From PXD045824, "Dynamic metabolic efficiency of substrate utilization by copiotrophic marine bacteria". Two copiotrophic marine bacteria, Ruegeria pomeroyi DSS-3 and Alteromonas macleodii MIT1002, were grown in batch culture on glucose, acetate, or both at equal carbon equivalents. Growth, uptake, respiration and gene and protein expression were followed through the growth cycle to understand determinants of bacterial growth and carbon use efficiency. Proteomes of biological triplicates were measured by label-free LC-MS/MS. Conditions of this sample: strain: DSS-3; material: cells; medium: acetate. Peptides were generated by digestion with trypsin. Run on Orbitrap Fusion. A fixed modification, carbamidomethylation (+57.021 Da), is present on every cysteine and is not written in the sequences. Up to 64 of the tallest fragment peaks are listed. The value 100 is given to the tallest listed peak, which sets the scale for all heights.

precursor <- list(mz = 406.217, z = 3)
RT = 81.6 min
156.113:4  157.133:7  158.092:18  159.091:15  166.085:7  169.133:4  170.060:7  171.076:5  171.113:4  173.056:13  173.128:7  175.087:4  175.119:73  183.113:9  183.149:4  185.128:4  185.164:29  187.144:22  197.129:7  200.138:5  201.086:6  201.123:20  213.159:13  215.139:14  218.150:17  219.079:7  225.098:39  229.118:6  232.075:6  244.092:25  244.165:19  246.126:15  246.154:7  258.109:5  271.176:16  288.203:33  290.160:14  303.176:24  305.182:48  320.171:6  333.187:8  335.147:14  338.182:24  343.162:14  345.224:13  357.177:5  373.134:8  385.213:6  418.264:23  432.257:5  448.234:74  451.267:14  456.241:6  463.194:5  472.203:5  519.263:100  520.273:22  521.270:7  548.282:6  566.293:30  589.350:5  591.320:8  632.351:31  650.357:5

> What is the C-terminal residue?
Arginine (R)

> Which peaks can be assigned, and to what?
175.12 (y1 +R), 288.20 (y2 +I), 448.23 (y3 +C), 519.26 (y4 +A), 632.35 (y5 +I), 213.16 (b2 +VL), 385.21 (b4 +DG), 456.24 (b5 +A), 158.09 (y1-NH3), 271.18 (y2-NH3), 185.16 (a2), 244.09 (internal-DGA), 258.11 (internal-GAE), 357.18 (internal-LDGA), 373.13 (internal-DGAE)

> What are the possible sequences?
VLDGAEIACIR 0.99
Apparently also in the isolation window: HSLIDMTISAK/3 at m/z 405.88, with 218.15 (y2), 225.10 (b2), 305.18 (y3), 338.18 (b3), 418.26 (y4), 451.27 (b4), 566.29 (b5), 650.36 (y6)